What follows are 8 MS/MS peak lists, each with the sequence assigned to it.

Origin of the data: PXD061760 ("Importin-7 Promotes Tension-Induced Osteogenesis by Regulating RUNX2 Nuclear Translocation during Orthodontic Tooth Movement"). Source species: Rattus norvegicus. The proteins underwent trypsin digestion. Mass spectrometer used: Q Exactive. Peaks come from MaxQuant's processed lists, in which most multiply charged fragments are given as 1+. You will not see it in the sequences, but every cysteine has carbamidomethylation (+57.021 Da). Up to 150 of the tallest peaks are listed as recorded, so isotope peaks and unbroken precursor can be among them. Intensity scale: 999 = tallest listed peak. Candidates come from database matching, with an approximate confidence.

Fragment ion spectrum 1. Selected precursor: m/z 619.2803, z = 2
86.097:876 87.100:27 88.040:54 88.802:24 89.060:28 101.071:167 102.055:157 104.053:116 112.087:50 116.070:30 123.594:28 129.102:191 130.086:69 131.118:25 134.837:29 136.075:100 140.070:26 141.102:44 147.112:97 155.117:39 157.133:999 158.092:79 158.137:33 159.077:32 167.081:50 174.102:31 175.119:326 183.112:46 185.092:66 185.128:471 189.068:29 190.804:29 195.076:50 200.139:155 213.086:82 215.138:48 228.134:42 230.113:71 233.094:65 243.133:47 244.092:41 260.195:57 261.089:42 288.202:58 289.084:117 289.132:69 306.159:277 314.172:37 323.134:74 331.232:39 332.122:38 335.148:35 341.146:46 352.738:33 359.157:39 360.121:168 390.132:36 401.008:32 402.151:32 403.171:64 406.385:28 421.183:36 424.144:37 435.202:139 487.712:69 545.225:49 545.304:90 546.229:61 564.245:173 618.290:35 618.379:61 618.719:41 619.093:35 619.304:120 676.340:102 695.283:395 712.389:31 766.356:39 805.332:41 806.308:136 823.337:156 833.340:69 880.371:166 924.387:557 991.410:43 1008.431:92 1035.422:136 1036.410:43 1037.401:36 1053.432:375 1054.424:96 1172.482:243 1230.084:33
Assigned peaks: y1 +R at 175.119, y2 +M at 306.159, y3 +E at 435.202, y4 +E at 564.245, y5 +M at 695.283, y6 +Q at 823.337, y7 +T at 924.387, y8 +E at 1053.432, b2 +AL at 185.128, b3 +E at 314.172, y1-NH3 at 158.092, y2-NH3 at 289.132, y4-H2O at 546.229, y6-H2O at 805.332, y6-H2O^2 at 403.171, y8-H2O at 1035.422, y8-NH3 at 1036.410, a2 at 157.133, LE-CO internal at 215.138, TQ internal at 230.113, ME-CO internal at 233.094, LE internal at 243.133, ME internal at 261.089, ETQ-H2O internal at 341.146, ETQ internal at 359.157, MEE internal at 390.132, imm(L/I) at 86.097, imm(Q) at 101.071, imm(E) at 102.055, imm(M) at 104.053, imm(R-NH3) at 112.087, imm(L/I) isotope at 87.100, a2 isotope at 158.137
Call: ALETQMEEMR, 99%

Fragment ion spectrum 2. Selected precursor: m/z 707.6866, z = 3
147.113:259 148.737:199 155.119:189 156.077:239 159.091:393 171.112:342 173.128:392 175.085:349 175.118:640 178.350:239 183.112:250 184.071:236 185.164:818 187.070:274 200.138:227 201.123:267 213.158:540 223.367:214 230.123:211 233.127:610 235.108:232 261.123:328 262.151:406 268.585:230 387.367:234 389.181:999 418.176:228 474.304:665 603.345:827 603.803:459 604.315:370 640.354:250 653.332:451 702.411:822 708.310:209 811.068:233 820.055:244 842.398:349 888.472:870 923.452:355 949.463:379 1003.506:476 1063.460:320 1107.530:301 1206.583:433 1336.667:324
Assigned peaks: y1 +R at 175.118, y2 +S at 262.151, y4 +LV at 474.304, y5 +E at 603.345, y6 +V at 702.411, y8 +GE at 888.472, y9 +D at 1003.506, y12 +GYL at 1336.667, b2 +AV at 171.112, b8 at 842.398
Call: AVCGFHLGYLDGEVELVSR, 99%

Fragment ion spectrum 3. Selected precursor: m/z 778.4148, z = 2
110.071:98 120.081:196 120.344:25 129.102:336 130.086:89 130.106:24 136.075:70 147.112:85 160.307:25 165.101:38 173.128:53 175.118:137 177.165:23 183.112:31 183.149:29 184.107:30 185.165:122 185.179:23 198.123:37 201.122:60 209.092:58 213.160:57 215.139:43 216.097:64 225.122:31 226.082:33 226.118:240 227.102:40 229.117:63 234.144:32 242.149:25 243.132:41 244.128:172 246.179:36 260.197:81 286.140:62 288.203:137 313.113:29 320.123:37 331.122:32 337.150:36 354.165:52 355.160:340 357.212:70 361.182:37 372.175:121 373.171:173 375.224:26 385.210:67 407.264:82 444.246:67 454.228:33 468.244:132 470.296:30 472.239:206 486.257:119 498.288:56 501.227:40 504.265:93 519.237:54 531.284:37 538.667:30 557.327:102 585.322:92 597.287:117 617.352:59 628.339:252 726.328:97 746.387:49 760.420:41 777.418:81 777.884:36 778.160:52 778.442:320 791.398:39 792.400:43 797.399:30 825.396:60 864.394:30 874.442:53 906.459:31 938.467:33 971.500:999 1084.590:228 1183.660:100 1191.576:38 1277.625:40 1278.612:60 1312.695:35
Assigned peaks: y1 +K at 147.112, y2 +V at 246.179, y3 +E at 375.224, y4 +E at 504.265, y5 +I at 617.352, y6 +E at 746.387, y7 +Q at 874.442, y8 +P at 971.500, y8^2 at 486.257, y9 +I at 1084.590, y10 +V at 1183.660, y11 +E at 1312.695, b2 +DK at 244.128, b3 +E at 373.171, b4 +V at 472.239, b5 +I at 585.322, y1-H2O at 129.102, y1-NH3 at 130.086, y3-H2O at 357.212, b2-H2O at 226.118, b2-NH3 at 227.102, b3-H2O at 355.160, b4-H2O at 454.228, a4 at 444.246, a5 at 557.327, VI-CO internal at 185.165, EV-CO internal at 201.122, VI internal at 213.160, EI-CO internal at 215.139, EI-H2O internal at 225.122, EV internal at 229.117, EI internal at 243.132, EIE-H2O internal at 354.165, EIE internal at 372.175, IPQE internal at 468.244, KEVI internal at 470.296, PQEIE internal at 597.287, PQEIEE internal at 726.328, y1-H2O isotope at 130.106
Call: DKEVIPQEIEEVK, 99%

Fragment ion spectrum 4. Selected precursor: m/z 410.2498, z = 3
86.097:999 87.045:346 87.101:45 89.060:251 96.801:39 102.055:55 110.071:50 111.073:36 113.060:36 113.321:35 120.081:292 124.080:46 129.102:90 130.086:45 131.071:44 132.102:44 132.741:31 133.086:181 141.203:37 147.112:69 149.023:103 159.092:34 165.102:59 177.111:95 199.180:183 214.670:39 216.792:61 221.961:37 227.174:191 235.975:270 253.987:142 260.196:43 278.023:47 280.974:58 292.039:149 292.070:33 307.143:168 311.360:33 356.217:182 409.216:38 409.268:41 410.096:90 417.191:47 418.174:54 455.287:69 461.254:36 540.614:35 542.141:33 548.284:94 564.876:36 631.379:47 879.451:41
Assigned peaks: y1 +K at 147.112, y2 +C at 307.143, y4 +LQ at 548.284, b2 +LL at 227.174, b3 +E at 356.217, b4 +V at 455.287, y1-H2O at 129.102, y1-NH3 at 130.086, y3-H2O at 417.191, y3-NH3 at 418.174, a2 at 199.180, imm(L/I) at 86.097, imm(E) at 102.055, imm(L/I) isotope at 87.101
Call: LLEVIILQCK, 99%

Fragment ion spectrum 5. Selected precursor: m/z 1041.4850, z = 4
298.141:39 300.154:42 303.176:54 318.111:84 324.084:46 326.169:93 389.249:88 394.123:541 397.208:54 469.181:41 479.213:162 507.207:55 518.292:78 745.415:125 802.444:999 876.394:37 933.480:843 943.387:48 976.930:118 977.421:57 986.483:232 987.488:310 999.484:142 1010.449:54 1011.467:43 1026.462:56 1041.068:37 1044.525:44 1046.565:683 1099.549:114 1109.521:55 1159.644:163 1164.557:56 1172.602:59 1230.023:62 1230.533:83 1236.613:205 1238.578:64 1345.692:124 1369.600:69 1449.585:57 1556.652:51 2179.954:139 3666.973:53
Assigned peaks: y3 +LTR at 389.249, y4 +E at 518.292, y6 +NI at 745.415, y7 +G at 802.444, y8 +M at 933.480, y9 +I at 1046.565, y10 +I at 1159.644, b3 +YDD at 394.123, b4 +I at 507.207, b13 at 1449.585, b22^2 at 1230.023, a4 at 479.213, VEA internal at 300.154, EMG internal at 318.111, DIP internal at 326.169, PVEA internal at 397.208, b22^2 isotope at 1230.533
Call: YDDIPVEATGNNCPPHIESFSDVEMGEIIMGNIELTR, 90%

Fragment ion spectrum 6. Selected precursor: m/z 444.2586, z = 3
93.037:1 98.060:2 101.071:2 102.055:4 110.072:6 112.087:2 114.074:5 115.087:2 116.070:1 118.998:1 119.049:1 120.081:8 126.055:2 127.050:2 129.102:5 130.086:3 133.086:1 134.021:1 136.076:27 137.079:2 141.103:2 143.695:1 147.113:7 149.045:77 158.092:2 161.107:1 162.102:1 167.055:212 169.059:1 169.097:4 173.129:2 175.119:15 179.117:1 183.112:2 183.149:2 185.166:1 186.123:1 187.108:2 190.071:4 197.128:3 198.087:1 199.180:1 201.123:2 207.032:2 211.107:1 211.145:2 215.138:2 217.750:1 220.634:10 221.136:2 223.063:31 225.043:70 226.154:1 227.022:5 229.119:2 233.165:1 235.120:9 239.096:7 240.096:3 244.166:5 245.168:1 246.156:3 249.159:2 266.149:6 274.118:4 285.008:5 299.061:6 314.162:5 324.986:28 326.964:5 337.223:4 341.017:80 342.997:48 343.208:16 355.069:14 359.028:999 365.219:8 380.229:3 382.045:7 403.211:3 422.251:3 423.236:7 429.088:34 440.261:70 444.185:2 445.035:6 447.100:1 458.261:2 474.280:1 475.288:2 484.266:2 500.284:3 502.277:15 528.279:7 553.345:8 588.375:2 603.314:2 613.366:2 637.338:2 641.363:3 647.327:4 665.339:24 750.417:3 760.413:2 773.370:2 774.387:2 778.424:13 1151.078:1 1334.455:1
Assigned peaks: y1 +R at 175.119, y2 +A at 246.156, y3 +P at 343.208, y4 +P at 440.261, y4^2 at 220.634, y5 +L at 553.345, b2 +HP at 235.120, b4 +PA at 403.211, b5 +V at 502.277, b6 +Y at 665.339, b7 +L at 778.424, y1-NH3 at 158.092, y4-H2O at 422.251, y4-NH3 at 423.236, b3-H2O at 314.162, b5-H2O at 484.266, b6-H2O at 647.327, b7-H2O at 760.413, a5 at 474.280, imm(H) at 110.072, imm(R-NH3) at 112.087, imm(Y) at 136.076, imm(Y) isotope at 137.079, y4^2 isotope at 221.136
Call: HPPAVYLLPPAR, 90%

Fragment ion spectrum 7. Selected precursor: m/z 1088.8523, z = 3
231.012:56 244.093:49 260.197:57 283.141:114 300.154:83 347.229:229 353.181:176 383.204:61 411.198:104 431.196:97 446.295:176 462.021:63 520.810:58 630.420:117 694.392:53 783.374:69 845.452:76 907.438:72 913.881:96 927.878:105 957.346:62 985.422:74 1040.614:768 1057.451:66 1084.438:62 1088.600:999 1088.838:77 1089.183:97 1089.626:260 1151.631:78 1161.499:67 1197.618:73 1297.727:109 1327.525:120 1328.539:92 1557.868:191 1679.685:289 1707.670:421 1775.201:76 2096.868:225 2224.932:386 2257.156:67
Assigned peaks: y2 +LK at 260.197, y3 +S at 347.229, y4 +V at 446.295, y6 +AL at 630.420, y10 at 1040.614, y10^2 at 520.810, y12 +EQ at 1297.727, y14 +FL at 1557.868, b3 +[-17.0265]-QLQ at 353.181, b11 at 1327.525, b15 at 1707.670, b16^2 +F at 927.878, b18 +LE at 2096.868, b19 +Q at 2224.932, b20^2 +P at 1161.499, y11-NH3 at 1151.631, b7-H2O^2 at 411.198, a15 at 1679.685, QD internal at 244.093, QPG internal at 283.141, b11 isotope at 1328.539
Call: [-17.0265]-QLQDQDKDEEDEGGHFLEQPGQQALVSLK, 90%

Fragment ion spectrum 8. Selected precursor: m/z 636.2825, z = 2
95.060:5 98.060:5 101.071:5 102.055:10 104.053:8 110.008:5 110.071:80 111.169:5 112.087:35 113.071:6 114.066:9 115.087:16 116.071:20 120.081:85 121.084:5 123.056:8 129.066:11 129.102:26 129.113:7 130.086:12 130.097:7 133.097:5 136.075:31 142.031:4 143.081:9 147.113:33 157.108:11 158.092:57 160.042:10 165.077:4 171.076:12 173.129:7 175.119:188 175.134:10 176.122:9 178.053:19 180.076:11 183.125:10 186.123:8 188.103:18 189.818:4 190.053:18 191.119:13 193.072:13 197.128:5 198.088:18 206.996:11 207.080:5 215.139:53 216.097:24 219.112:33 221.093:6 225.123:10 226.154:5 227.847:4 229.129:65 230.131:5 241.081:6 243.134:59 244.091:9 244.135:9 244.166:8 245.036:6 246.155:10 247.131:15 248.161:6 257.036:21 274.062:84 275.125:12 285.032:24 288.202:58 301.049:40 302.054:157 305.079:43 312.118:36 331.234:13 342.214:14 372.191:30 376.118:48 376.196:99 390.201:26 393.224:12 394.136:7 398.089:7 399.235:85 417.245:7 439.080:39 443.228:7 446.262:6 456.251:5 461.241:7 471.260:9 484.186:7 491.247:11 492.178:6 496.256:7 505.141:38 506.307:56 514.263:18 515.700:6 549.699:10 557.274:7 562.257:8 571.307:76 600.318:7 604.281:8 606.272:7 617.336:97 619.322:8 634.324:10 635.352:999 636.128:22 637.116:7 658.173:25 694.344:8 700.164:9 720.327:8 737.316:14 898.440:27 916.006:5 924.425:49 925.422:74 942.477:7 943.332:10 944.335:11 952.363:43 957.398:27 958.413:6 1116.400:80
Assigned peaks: y1 +K at 147.113, y2 +T at 248.161, y4 +DQ at 491.247, y5 +D at 606.272, y6 +M at 737.316, y8 +GY at 957.398, b2 +NT at 216.097, b4 +VG at 372.191, y1-H2O at 129.102, y1-NH3 at 130.086, b2-H2O at 198.088, a2 at 188.103, imm(Q) at 101.071, imm(M) at 104.053, imm(Y) at 136.075
Call: NTVGYMDDQTK, 90%